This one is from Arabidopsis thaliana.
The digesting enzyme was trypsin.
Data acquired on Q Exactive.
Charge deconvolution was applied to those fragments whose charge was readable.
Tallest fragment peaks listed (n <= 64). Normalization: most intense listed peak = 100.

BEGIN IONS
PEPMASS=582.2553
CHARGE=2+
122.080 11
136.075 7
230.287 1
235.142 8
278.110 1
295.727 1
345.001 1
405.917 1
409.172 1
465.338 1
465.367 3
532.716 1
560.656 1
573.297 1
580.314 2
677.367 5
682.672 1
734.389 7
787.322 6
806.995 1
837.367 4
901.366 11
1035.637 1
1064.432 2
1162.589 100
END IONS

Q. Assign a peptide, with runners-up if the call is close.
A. VYNYNTM[Oxidation]DK
Certainty: confident, 99%

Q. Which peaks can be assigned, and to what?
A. 136.075 = imm Y, 235.142 = a2, 409.172 = y3, 532.716 = y8 2+, 787.322 = y6, 837.367 = y7-CH4SO, 901.366 = y7, 1064.432 = y8

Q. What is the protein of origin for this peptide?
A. Coatomer subunit beta'-1 (At1g79990, Q9CAA0), residues 83 to 91 (other genes whose proteins hold it: 10).